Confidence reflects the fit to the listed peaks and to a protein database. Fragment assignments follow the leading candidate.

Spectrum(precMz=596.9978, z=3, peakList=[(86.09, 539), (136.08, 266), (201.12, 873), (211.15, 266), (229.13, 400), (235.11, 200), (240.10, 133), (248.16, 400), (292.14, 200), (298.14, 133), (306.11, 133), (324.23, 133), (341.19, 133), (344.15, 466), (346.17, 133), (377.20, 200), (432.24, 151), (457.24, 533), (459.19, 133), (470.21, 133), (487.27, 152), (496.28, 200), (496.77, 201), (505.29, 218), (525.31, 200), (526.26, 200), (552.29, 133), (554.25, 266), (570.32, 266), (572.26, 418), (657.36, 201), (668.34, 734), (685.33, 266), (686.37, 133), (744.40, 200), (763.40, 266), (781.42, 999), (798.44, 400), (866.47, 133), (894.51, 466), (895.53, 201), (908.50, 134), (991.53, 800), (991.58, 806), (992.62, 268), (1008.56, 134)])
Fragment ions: 248.16 = y2 +TK, 377.20 = y3 +E, 668.34 = y5 +YQ, 781.42 = y6 +L, 894.51 = y7 +L, 991.53 = y8 +P, 496.28 = y8++, 457.24 = b4, 572.26 = b5 +D, 685.33 = b6 +I, 798.44 = b7 +L, 1008.56 = b9 +PL, 763.40 = y6-H2O, 487.27 = y8-H2O++, 554.25 = b5-H2O, 201.12 = a2, 211.15 = internal LP, 744.40 = internal PLLYQE, 136.08 = imm. Y
Best candidate: DLLDDILPLLYQETK (prob. 99%)
PTMs: none | Formula: C82H133N17O27 | Mass error: +8.9 ppm | Cleavages seen: 9 of 14 | Protein: Cullin-associated NEDD8-dissociated protein 2 (CAND2, O75155) | Location: 1048-1062

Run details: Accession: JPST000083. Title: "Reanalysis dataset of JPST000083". Source organism: Homo sapiens. Sample conditions: strain: 414C2 induced pluripotent stem cell line; material: cells. Protease: trypsin. Analysis was carried out on TripleTOF 5600.